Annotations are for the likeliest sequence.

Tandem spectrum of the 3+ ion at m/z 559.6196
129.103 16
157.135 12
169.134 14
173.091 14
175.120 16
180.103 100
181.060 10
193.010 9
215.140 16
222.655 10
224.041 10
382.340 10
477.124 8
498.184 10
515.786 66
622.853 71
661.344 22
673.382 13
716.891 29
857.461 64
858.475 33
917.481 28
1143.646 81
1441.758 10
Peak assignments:
- y1+ +R, 175.120
- y3++ +LR, 222.655
- y7+, 917.481
- y8++ +L, 515.786
- y9+ +L, 1143.646
- y10++ +T, 622.853
- y11++ +T, 673.382
- y12++ +S, 716.891
- internal-TL, 215.140
Best match: EDSTTLLQTEDLRR
ID confidence: 99%
PTMs: none; Chemical formula: C68H117N21O28; Theoretical neutral mass: 1675.8377 Da; Mass error: -0.4 ppm; Backbone bonds with an ion: 8 of 13; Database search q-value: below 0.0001; Protein match: Single-stranded-DNA-specific exonuclease RecJ (recJ, O32044); Residues: 595-608; Measured neutral mass: 1675.837 Da; Stretches of unproven order: E1-D2, Q8-D11, L12-R13

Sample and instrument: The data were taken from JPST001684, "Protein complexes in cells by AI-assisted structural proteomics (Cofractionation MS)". Source organism: Bacillus subtilis subsp. subtilis str. 168. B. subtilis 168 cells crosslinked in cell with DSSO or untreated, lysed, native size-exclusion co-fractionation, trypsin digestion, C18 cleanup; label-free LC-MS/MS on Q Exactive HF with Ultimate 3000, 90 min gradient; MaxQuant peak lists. Sample details: strain: 168. Protein digestion was performed with trypsin.